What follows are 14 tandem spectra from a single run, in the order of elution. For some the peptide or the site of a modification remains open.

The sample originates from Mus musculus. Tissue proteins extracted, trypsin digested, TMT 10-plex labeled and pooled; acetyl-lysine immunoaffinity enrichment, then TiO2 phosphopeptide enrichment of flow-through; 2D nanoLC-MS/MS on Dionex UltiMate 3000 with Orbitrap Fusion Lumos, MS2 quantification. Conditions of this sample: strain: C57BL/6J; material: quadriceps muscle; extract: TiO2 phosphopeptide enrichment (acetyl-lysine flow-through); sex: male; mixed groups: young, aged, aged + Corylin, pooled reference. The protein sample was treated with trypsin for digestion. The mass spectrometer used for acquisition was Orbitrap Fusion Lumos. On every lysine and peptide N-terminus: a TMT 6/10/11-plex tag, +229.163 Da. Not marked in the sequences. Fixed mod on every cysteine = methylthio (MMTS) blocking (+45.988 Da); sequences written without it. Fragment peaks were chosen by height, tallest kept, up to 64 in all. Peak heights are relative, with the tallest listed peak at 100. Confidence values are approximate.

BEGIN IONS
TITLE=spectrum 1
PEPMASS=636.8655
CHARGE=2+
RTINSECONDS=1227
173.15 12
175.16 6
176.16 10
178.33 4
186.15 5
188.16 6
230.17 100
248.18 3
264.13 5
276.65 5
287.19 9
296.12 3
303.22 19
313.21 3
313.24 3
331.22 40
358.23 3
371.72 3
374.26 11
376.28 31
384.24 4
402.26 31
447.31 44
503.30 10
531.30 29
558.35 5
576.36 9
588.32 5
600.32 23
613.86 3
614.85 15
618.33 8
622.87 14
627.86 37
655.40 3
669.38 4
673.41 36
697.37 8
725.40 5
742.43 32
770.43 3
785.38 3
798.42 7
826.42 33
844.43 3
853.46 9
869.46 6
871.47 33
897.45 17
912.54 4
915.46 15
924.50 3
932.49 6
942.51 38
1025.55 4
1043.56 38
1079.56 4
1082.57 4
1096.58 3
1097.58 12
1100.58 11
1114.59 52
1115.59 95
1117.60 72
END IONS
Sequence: TAES[Dehydrated]PEAK
Confidence: 90%
Monoisotopic mass: 1271.7127 Da | Matched intensity: 58% | Protein: Titin (Ttn, A2ASS6)
Annotation: whole tag at 230.17, int(ES[Dehydrated]P) at 296.12, a1 at 303.22, b1 at 331.22, y5²⁺ at 371.72, a2 at 374.26, y1 at 376.28, b2-H2O at 384.24, b2 at 402.26, y2 at 447.31, a3 at 503.30, b3 at 531.30, y3-H2O at 558.35, y3 at 576.36, b4 at 600.32, parent-H2O²⁺ at 627.86, y4-H2O at 655.40, a5 at 669.38, y4 at 673.41, b5 at 697.37, y5-NH3 at 725.40, y5 at 742.43, a6 at 798.42, b6 at 826.42, y6-H2O at 853.46, a7 at 869.46, y6 at 871.47, b7 at 897.45, y7-H2O at 924.50, y7 at 942.51

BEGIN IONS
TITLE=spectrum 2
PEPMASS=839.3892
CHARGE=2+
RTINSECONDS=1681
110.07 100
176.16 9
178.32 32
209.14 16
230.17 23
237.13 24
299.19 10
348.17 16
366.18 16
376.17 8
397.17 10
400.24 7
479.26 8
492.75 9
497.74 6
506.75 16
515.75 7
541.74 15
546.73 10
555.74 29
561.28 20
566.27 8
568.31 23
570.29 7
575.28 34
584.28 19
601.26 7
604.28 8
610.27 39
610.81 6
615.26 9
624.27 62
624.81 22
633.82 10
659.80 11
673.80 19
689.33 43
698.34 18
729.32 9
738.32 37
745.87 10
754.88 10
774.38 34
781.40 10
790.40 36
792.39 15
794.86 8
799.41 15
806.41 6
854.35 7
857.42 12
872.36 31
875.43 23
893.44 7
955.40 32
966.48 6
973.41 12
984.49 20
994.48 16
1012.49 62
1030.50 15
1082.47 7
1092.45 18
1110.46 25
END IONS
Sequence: S[Phospho]TSATDTHHVELA
Confidence: 90%
Not ruled out: ST[Phospho]SATDTHHVELA 5%
Monoisotopic mass: 1676.7610 Da | Matched intensity: 70% | Protein: Branched-chain alpha-ketoacid dehydrogenase kinase (Bckdk, O55028) | Cleavage: one end was not made by the enzyme
Annotation, assuming the first: H immonium at 110.07, int(HV-CO) at 209.14, whole tag at 230.17, int(HV) at 237.13, int(HVE-H2O) at 348.17, int(HVE) at 366.18, int(THH) at 376.17, b1 at 397.17, b2-H3PO4 at 400.24, int(HVEL) at 479.26, b8-H3PO4²⁺ at 506.75, b8-H2O²⁺ at 546.73, b8²⁺ at 555.74, y5 at 568.31, b9-H3PO4²⁺ at 575.28, b9-H2O²⁺ at 615.26, b9²⁺ at 624.27, b10-H3PO4²⁺ at 624.81, b10²⁺ at 673.80, b11-H3PO4²⁺ at 689.33, b11-H2O²⁺ at 729.32, b11²⁺ at 738.32, b12-H3PO4²⁺ at 745.87, b6-H3PO4 at 774.38, parent-H3PO4²⁺ at 790.40, b12²⁺ at 794.86, y7 at 806.41, b6-H2O at 854.35, b6 at 872.36, b7-H3PO4 at 875.43, b7-H2O at 955.40, b7 at 973.41, b8-H3PO4 at 1012.49, a8 at 1082.47, b8-H2O at 1092.45, b8 at 1110.46

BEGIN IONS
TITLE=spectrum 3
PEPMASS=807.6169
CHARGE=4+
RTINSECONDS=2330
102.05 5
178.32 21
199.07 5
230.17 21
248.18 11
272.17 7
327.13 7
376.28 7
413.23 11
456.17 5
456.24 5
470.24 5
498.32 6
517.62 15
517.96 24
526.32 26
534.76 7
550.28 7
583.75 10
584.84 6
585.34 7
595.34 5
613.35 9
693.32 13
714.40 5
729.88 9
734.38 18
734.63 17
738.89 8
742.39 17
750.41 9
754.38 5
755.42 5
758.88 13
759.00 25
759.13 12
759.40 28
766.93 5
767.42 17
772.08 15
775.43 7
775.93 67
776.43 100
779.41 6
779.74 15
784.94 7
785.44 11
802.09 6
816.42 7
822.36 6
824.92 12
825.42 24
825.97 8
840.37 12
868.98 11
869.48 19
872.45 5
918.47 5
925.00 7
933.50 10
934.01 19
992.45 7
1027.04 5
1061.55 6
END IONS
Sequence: GGS[Phospho]ISEAS[Phospho]GEESVPLGDRGS[Phospho]QEKPR
Confidence: 85%
Not ruled out: something else 15%
Monoisotopic mass: 3226.4351 Da | Matched intensity: 47% | Protein: Junctional sarcoplasmic reticulum protein 1 (Jsrp1, Q3MI48)
Annotation: E immonium at 102.05, whole tag at 230.17, y2 at 272.17, b3-H3PO4 at 413.23, b4-H3PO4 at 526.32, y12³⁺ at 550.28, y8-H3PO4²⁺ at 584.84, y8-H3PO4²⁺+i at 585.34, b5-H3PO4 at 613.35, b5-H2O at 693.32, b6-H3PO4 at 742.39, y12-H3PO4²⁺ at 775.93, y12-H3PO4²⁺+i at 776.43, y12-NH3²⁺ at 816.42, b6-H2O at 822.36, y12²⁺ at 824.92, b6 at 840.37, y14-H3PO4²⁺ at 868.98, y14-H3PO4²⁺+i at 869.48, y15-H3PO4²⁺ at 933.50, y15-H3PO4²⁺+i at 934.01

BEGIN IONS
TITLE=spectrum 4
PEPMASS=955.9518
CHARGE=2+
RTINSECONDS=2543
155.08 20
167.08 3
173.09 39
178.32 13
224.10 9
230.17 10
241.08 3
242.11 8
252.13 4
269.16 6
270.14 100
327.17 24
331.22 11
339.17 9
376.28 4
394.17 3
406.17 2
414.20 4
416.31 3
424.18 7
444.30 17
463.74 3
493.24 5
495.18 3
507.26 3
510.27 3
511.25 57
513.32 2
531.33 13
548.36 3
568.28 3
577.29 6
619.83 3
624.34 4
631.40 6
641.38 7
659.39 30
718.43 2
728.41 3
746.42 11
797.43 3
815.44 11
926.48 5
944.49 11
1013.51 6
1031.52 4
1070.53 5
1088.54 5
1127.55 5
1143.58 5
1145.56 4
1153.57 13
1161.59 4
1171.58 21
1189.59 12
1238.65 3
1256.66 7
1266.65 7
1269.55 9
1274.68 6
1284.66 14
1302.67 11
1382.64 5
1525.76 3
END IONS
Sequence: TLSQSS[Phospho]ESGTLPSGPPG
Confidence: 75%
Not ruled out: TLSQSSES[Phospho]GTLPSGPPG 20%
Protein: Protein NDRG2 (Ndrg2, Q9QYG0)
Annotation, assuming the first: y2-H2O at 155.08, y2 at 173.09, int(PSG-H2O) at 224.10, whole tag at 230.17, int(PSG) at 242.11, y3-H2O at 252.13, y3 at 270.14, y4 at 327.17, b1 at 331.22, int(PSGP) at 339.17, y5 at 414.20, a2 at 416.31, b2 at 444.30, y6-H2O at 493.24, y6 at 511.25, b3-H2O at 513.32, b3 at 531.33, y7 at 624.34, a4 at 631.40, b4-H2O at 641.38, b4 at 659.39, a5 at 718.43, b5-H2O at 728.41, b5 at 746.42, b6-H3PO4 at 815.44, b7-H3PO4 at 944.49, b8-H3PO4 at 1031.52, b9-H3PO4 at 1088.54, b10-H3PO4 at 1189.59, b10-H2O at 1269.55, b11-H3PO4 at 1302.67, b11-H2O at 1382.64

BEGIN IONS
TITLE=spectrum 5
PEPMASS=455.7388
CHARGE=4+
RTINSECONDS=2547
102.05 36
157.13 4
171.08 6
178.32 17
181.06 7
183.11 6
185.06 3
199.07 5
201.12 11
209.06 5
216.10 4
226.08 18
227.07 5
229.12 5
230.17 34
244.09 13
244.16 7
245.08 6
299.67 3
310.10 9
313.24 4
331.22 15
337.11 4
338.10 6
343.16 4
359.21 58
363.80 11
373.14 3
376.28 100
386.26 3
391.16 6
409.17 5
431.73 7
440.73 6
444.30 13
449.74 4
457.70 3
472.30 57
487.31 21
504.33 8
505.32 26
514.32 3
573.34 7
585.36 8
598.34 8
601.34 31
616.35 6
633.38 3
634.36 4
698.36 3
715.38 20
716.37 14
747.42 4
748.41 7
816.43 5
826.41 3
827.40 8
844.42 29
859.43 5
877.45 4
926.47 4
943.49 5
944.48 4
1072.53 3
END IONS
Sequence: ELENEVENEQ[Deamidated]K
Confidence: 90%
Not ruled out: ELENEVEN[Deamidated]EQK 10%
Monoisotopic mass: 1818.9253 Da | Matched intensity: 74%
Annotation, assuming the first: E immonium at 102.05, int(EV-CO) at 201.12, int(EN-CO) at 216.10, int(EN-H2O) at 226.08, int(EV) at 229.12, whole tag at 230.17, int(EN) at 244.09, a1 at 331.22, int(NEV) at 343.16, b1 at 359.21, int(ENE) at 373.14, y1 at 376.28, a2 at 444.30, b2 at 472.30, y2-H2O at 487.31, y2 at 505.32, a3 at 573.34, b3 at 601.34, y3-H2O at 616.35, y3 at 634.36, b4-NH3 at 698.36, b4 at 715.38, y4 at 748.41, a5 at 816.43, b5-H2O at 826.41, b5-NH3 at 827.40, b5 at 844.42, y5-H2O at 859.43, y5 at 877.45, b6-NH3 at 926.47, b6 at 943.49, b7 at 1072.53

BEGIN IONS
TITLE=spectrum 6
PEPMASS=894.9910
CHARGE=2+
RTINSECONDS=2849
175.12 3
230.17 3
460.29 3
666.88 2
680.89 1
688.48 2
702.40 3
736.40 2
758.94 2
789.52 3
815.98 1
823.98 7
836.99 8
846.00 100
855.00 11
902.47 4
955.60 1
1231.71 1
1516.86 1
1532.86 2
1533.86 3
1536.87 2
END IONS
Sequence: TKTPS[Phospho]FETALR
Confidence: 98%
Monoisotopic mass: 1787.9588 Da | Matched intensity: 78% | Protein: Obscurin (Obscn, A2AAJ9) | Cleavage: one end was not made by the enzyme
Annotation: y1 at 175.12, whole tag at 230.17, y4 at 460.29, b8-H3PO4²⁺ at 666.88, y10-H3PO4²⁺ at 680.89, b2 at 688.48, b9-H3PO4²⁺ at 702.40, y6 at 736.40, b10-H3PO4²⁺ at 758.94, b3 at 789.52, parent-H3PO4²⁺ at 846.00, y8-H3PO4 at 902.47, b5-H3PO4 at 955.60, b7-H3PO4 at 1231.71

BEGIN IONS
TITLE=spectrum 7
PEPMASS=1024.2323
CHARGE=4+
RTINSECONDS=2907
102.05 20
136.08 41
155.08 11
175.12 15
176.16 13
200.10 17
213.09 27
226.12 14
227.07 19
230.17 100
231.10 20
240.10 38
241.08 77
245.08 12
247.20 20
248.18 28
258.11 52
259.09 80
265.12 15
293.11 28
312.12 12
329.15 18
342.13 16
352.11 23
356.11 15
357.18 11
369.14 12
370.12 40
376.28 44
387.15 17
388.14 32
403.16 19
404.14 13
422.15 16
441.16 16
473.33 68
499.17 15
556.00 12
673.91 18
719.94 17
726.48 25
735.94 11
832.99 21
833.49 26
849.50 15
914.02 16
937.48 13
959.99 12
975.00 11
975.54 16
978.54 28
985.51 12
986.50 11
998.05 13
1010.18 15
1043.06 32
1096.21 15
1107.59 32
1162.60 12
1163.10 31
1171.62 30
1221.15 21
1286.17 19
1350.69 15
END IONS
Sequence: M[Oxidation]SDEETEQVEEEAQEEEEVQEEEKPRPK
Confidence: 90%
Monoisotopic mass: 4092.9414 Da | Matched intensity: 39% | Protein: Troponin T, fast skeletal muscle (Tnnt3, A2A6J0)
Annotation: E immonium at 102.05, whole tag at 230.17, int(EAQ) at 329.15, int(EQV) at 357.18, int(QEE-H2O) at 369.14, int(EEE-H2O) at 370.12, y1 at 376.28, int(QEE) at 387.15, int(EEE) at 388.14, y2 at 473.33, y4 at 726.48, y8²⁺ at 735.94, y10²⁺ at 849.50, y11²⁺ at 914.02, y12²⁺ at 978.54, y13²⁺ at 1043.06, y14²⁺ at 1107.59, y15-H2O²⁺ at 1162.60, y15-NH3²⁺ at 1163.10, y15²⁺ at 1171.62

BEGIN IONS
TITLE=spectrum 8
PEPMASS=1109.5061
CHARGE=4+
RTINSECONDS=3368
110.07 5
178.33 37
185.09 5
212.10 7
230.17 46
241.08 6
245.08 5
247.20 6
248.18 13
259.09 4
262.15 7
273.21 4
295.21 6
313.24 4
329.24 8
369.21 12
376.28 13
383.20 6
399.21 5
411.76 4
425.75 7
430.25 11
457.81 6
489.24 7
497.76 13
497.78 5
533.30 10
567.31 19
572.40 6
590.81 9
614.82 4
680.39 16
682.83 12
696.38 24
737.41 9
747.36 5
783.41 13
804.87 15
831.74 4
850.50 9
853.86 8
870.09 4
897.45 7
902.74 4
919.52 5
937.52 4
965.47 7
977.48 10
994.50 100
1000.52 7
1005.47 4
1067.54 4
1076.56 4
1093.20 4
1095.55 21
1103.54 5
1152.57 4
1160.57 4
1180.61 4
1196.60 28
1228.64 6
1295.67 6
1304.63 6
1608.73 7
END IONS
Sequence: AEHLGLSGADS[Phospho]DEDPAKSASGGDLN[Deamidated]GCVTTPNSPSLHSR
Confidence: 70%
Not ruled out: AEHLGLSGADS[Phospho]DEDPAKSASGGDLNGCVTTPNSPSLHSR picked at isotope +1 20%
Protein: Protein cordon-bleu (Cobl, Q5NBX1)
Annotation, assuming the first: H immonium at 110.07, int(SP) at 185.09, int(PN) at 212.10, whole tag at 230.17, int(DE) at 245.08, y2 at 262.15, a1 at 273.21, b5²⁺ at 369.21, y7-H2O²⁺ at 383.20, y3 at 399.21, b6²⁺ at 425.75, b2 at 430.25, y9-NH3²⁺ at 489.24, y9²⁺ at 497.76, b8²⁺ at 497.78, b9²⁺ at 533.30, b3 at 567.31, b10²⁺ at 590.81, b4 at 680.39, b12-H3PO4²⁺ at 682.83, y6 at 696.38, b5 at 737.41, b13-H3PO4²⁺ at 747.36, y7 at 783.41, b14-H3PO4²⁺ at 804.87, b6 at 850.50, b14²⁺ at 853.86, y8 at 897.45, b23³⁺ at 902.74, b7-H2O at 919.52, b7 at 937.52, y9-NH3 at 977.48, y9 at 994.50, b17-H3PO4²⁺ at 1067.54, y10 at 1095.55, b10 at 1180.61, y11 at 1196.60, y12 at 1295.67, b23-H3PO4²⁺ at 1304.63, b14-H3PO4 at 1608.73

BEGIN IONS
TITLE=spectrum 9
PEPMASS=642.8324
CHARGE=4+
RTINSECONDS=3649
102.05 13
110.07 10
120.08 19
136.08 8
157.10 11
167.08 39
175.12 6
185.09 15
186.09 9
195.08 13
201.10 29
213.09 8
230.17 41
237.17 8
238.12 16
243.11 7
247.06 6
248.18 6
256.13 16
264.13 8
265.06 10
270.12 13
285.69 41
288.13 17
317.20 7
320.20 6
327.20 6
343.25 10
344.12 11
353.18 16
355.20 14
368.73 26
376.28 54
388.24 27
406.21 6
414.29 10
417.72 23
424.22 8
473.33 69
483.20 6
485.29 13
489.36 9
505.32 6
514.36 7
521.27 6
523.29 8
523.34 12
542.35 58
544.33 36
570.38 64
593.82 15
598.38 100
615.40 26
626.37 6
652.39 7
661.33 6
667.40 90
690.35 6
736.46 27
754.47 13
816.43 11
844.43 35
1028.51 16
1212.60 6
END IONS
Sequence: SAPIPCPSPSPAPSAVPS[Phospho]PPK
Confidence: 98%
Monoisotopic mass: 2567.2935 Da | Matched intensity: 59% | Protein: BAG family molecular chaperone regulator 3 (Bag3, Q9JLV1) | Cleavage: one end was not made by the enzyme
Annotation: int(PS-CO) at 157.10, int(PS-H2O) at 167.08, int(PS) at 185.09, whole tag at 230.17, y2²⁺ at 237.17, int(SPA-H2O) at 238.12, int(PC) at 247.06, int(SPA) at 256.13, int(PS[Phospho]) at 265.06, y3²⁺ at 285.69, b1 at 317.20, y4-H3PO4²⁺ at 320.20, int(PSPA) at 353.18, int(PSAV) at 355.20, y5-H3PO4²⁺ at 368.73, y1 at 376.28, b2 at 388.24, y5²⁺ at 417.72, int(PAPSA) at 424.22, y2 at 473.33, b3 at 485.29, int(PAPSAV) at 523.29, y3 at 570.38, b4 at 598.38, y5-H3PO4 at 736.46, a6 at 816.43, b6 at 844.43, b8 at 1028.51, b10 at 1212.60

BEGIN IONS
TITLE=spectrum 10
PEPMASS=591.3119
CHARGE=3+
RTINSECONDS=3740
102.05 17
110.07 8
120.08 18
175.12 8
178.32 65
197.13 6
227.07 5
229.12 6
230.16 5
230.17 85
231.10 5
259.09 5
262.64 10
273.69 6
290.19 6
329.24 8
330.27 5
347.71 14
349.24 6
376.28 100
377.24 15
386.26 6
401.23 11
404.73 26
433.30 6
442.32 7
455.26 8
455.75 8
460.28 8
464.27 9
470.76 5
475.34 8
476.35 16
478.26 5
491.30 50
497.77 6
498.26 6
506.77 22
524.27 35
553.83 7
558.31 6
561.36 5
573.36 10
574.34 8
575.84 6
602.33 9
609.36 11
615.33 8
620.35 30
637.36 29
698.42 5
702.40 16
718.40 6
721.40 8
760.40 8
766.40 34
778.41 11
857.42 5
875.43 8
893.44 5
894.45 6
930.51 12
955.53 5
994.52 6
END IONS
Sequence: FM[Oxidation]IELDGTEN[Deamidated]K
Confidence: 99%
Monoisotopic mass: 1770.9115 Da | Matched intensity: 60% | Protein: Beta-enolase (Eno3, P21550)
Annotation: E immonium at 102.05, F immonium at 120.08, int(LD) at 229.12, whole tag at 230.17, int(TE) at 231.10, a1 at 349.24, y1 at 376.28, b1 at 377.24, b2-CH4SO at 460.28, y2 at 491.30, b2 at 524.27, b3-CH4SO at 573.36, y3-H2O at 602.33, a3 at 609.36, y3 at 620.35, b3 at 637.36, b4-CH4SO at 702.40, y4 at 721.40, y5-H2O at 760.40, b4 at 766.40, y5 at 778.41, y6-H2O at 875.43, y6 at 893.44, b6-CH4SO at 930.51, b6 at 994.52

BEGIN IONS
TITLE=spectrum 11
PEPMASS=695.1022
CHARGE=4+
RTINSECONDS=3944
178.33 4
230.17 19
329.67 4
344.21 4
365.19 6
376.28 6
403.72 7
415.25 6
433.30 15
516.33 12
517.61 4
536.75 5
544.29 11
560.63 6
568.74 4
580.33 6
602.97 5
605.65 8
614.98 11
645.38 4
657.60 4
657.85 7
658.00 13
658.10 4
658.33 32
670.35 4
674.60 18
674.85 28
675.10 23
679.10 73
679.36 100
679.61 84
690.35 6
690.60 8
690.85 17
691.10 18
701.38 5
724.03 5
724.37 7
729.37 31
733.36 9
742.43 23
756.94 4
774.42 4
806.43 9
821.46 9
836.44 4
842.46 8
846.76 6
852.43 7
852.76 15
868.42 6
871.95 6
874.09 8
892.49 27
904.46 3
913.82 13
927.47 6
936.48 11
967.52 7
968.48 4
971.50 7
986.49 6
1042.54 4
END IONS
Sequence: NAENAIEALKEYEPEM[Oxidation]GK with a calcium ion in place of two protons (+37.947 Da) (unlocalised)
Confidence: 90%
Annotation: whole tag at 230.17, b1 at 344.21, y1 at 376.28, y5²⁺ at 403.72, b2 at 415.25, y2 at 433.30, y3-CH4SO at 516.33, y7-CH4SO²⁺ at 536.75, b3 at 544.29, y7²⁺ at 568.74, y3 at 580.33, y11³⁺ at 602.97, y4-CH4SO at 645.38, b4 at 658.33, parent-CH4SO⁴⁺ at 679.10, parent-CH4SO⁴⁺+i at 679.36, parent-CH4SO⁴⁺+2i at 679.61, parent-H2O⁴⁺ at 690.60, parent-NH3⁴⁺ at 690.85, parent-NH3⁴⁺+i at 691.10, a5 at 701.38, b5 at 729.37, y5-CH4SO at 742.43, b10²⁺ at 756.94, y5 at 806.43, b11²⁺ at 821.46, b6 at 842.46, y12-CH4SO²⁺ at 936.48, y12²⁺ at 968.48, b7 at 971.50, b13²⁺ at 986.49, b8 at 1042.54

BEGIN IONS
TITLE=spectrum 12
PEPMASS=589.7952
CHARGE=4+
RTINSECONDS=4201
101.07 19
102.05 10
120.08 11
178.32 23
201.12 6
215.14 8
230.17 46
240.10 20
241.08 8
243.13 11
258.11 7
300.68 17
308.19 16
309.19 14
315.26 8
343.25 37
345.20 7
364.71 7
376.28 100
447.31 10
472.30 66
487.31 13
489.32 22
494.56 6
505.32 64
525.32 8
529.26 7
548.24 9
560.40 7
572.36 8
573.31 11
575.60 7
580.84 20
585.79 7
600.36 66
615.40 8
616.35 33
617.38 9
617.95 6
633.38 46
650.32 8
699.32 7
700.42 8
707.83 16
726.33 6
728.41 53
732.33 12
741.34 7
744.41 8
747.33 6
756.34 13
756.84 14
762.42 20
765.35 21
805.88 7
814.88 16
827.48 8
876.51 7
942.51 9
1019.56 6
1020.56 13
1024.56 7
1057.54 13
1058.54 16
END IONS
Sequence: LEQQVDDLEGSLEQEK with a calcium ion in place of two protons (+37.947 Da); the site is not settled
Confidence: 90%
Annotation: Q immonium at 101.07, E immonium at 102.05, int(SL) at 201.12, int(LE-CO) at 215.14, whole tag at 230.17, int(EQ-H2O) at 240.10, int(LE) at 243.13, int(EQ) at 258.11, y3-H2O²⁺ at 308.19, a1 at 315.26, b1 at 343.25, y1 at 376.28, b2 at 472.30, y2-H2O at 487.31, y2 at 505.32, a3 at 572.36, b3 at 600.36, y3-NH3 at 616.35, y3 at 633.38, y9²⁺ at 650.32, y10-NH3²⁺ at 699.32, a4 at 700.42, y10²⁺ at 707.83, b4 at 728.41, y4-H2O at 744.41, y11-H2O²⁺ at 756.34, y11-H2O²⁺+i at 756.84, y4 at 762.42, y11²⁺ at 765.35, y12-H2O²⁺ at 805.88, y12²⁺ at 814.88, b5 at 827.48, b6 at 942.51, y7 at 1019.56, b7 at 1057.54, b7+i at 1058.54

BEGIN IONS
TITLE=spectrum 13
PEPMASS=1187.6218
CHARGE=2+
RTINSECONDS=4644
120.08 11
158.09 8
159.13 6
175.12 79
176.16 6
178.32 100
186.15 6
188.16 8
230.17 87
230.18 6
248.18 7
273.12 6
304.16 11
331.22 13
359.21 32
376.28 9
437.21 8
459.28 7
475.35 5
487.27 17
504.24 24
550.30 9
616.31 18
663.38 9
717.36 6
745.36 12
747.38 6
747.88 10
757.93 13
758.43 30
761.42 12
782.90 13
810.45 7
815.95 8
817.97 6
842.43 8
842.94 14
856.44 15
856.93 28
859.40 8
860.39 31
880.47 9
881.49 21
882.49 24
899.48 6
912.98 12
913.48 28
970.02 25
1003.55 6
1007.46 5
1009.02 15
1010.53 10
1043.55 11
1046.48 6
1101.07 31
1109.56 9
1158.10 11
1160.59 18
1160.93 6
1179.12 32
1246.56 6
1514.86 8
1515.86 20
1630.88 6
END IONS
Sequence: EQQ[Deamidated]EDFKEAFLLFDR
Confidence: 98%
Monoisotopic mass: 2373.2258 Da | Matched intensity: 51% | Protein: Myosin light chain 1/3, skeletal muscle isoform (Myl1, P05977)
Annotation: F immonium at 120.08, y1-NH3 at 158.09, y1 at 175.12, whole tag at 230.17, y2-NH3 at 273.12, a1 at 331.22, b1 at 359.21, y3 at 437.21, a2 at 459.28, b2 at 487.27, y4 at 550.30, b3 at 616.31, y5 at 663.38, a4 at 717.36, b4 at 745.36, b8²⁺ at 747.38, b8²⁺+i at 747.88, y10²⁺ at 757.93, b9²⁺ at 782.90, y6 at 810.45, b10²⁺ at 856.44, b10²⁺+i at 856.93, b5 at 860.39, y7 at 881.49, b11²⁺ at 912.98, b6 at 1007.46, y8 at 1010.53, parent-NH3²⁺ at 1179.12, y10 at 1514.86

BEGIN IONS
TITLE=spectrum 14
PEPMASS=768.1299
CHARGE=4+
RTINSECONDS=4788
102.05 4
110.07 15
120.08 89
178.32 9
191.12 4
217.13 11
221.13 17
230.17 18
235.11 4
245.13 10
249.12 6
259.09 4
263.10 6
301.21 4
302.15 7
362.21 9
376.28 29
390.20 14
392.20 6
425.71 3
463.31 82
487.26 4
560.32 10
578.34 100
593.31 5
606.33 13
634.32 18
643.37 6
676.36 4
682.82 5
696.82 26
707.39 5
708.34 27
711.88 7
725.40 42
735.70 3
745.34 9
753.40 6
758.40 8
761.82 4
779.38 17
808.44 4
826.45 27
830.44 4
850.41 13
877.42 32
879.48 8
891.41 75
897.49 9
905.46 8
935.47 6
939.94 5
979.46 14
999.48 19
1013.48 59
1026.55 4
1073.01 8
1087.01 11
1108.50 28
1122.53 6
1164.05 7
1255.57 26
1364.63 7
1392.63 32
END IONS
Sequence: AYEDAAEEFHP[Oxidation]YIPFFATFDSK
Confidence: 35%
Not ruled out: AYEDAAEEFHPYIP[Oxidation]FFATFDSK 25%; something else 40%
Annotation, assuming the first: E immonium at 102.05, H immonium at 110.07, F immonium at 120.08, int(PF-CO) at 217.13, int(TF-CO) at 221.13, whole tag at 230.17, int(FD-CO) at 235.11, int(PF) at 245.13, int(TF) at 249.12, int(EE) at 259.09, int(FD) at 263.10, b1 at 301.21, y1 at 376.28, int(P[Oxidation]YI) at 390.20, int(PFF) at 392.20, y2 at 463.31, int(P[Oxidation]YIP) at 487.26, y3-H2O at 560.32, y3 at 578.34, b3 at 593.31, int(P[Oxidation]YIPF) at 634.32, b10²⁺ at 696.82, y4-H2O at 707.39, b4 at 708.34, y4 at 725.40, b5 at 779.38, y5-H2O at 808.44, y5 at 826.45, y12-H2O²⁺ at 830.44, b6 at 850.41, y6-H2O at 879.48, b13²⁺ at 891.41, y6 at 897.49, b14²⁺ at 939.94, b7 at 979.46, b15²⁺ at 1013.48, y7-H2O at 1026.55, b16²⁺ at 1087.01, b8 at 1108.50, b17²⁺ at 1122.53, b18-H2O²⁺ at 1164.05, b9 at 1255.57, a10 at 1364.63, b10 at 1392.63